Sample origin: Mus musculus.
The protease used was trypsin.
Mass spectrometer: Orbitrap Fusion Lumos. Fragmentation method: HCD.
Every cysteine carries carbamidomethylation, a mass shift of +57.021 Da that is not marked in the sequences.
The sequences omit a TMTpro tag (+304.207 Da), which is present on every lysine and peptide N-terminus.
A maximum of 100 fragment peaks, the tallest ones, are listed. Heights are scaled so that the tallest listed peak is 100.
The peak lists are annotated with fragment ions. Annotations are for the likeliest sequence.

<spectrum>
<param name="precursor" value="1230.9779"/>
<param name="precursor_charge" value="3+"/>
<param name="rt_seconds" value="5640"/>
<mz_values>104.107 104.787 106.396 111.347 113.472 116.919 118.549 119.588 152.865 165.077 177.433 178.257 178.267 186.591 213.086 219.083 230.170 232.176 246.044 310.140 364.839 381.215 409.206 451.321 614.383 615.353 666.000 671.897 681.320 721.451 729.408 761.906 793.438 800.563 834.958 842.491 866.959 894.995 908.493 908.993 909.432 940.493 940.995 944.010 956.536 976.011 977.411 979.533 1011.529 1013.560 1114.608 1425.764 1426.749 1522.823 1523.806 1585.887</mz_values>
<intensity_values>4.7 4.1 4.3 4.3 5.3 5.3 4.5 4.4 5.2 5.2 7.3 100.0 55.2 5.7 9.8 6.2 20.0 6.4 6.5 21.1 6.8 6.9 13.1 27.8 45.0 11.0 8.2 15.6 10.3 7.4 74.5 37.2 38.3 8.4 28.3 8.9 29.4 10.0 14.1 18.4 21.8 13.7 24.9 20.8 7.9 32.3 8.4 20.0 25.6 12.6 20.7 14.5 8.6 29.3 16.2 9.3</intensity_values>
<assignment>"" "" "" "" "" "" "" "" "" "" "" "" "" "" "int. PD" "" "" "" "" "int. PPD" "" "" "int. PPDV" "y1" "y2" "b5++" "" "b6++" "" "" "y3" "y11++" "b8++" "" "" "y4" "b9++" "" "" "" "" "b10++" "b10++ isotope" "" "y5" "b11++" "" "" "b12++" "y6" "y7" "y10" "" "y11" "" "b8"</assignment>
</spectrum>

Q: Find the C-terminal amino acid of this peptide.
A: Lysine, K.

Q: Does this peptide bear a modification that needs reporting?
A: Yes. To be listed: oxidation on M9.

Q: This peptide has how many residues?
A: It contains 24 residues.

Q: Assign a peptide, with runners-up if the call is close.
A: FSKEEIDQM(ox)FAAFPPDVTGNLDYK (0.99)

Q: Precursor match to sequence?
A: Theoretical m/z = 1230.9776, thus error = +0.3 ppm.

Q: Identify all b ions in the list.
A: b5, b6, b8, b9, b10, b11 and b12.

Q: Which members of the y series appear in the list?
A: y1, y2, y3, y4, y5, y6, y7, y10 and y11.